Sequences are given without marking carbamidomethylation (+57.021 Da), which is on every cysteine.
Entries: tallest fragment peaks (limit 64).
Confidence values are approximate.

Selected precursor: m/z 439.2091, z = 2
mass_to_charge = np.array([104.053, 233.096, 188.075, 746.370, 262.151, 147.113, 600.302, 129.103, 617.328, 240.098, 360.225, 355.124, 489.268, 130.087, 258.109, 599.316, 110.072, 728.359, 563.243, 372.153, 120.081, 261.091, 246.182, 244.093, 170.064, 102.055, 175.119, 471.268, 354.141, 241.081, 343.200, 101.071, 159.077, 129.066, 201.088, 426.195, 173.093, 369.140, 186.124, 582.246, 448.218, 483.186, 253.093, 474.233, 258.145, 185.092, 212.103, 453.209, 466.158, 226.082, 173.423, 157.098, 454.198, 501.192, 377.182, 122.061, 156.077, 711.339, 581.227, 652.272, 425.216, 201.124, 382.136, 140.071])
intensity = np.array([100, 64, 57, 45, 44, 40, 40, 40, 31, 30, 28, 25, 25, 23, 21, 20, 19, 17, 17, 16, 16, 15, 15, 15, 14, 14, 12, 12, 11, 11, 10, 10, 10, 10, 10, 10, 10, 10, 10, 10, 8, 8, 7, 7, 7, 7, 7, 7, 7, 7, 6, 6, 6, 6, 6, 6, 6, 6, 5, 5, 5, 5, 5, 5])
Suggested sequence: MEQENVK
Chance of being right: 0.99
Other possibilities: n/a
PTMs: none; Calculated monoisotopic mass: 876.4011 Da; Matched intensity: 59%; Neutral mass: 876.404 Da; Order taken from the database: none
Interpreted peaks:
101.071 → imm(Q)
102.055 → imm(E)
104.053 → imm(M)
129.103 → y1-H2O
130.087 → y1-NH3
147.113 → y1
226.082 → int EN-H2O
233.096 → a2
240.098 → int EQ-H2O
244.093 → int EN
246.182 → y2
258.109 → int EQ
261.091 → b2
343.200 → y3-NH3
354.141 → int QEN-H2O
360.225 → y3
372.153 → int QEN
489.268 → y4
501.192 → int EQEN
599.316 → y5-H2O
600.302 → y5-NH3
617.328 → y5
728.359 → y6-H2O
746.370 → y6

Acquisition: The sample under study is from Arabidopsis thaliana. Sample details: strain: T87 cell line; material: cultured cells; genotype: stably expressing 3xFLAG-10xHis-NRPE1 and GFP; extract: anti-FLAG affinity purified Pol V complex; medium: JPL3 medium. The proteins had been digested by trypsin. Peptides were fragmented with HCD and the spectra were recorded on Q Exactive.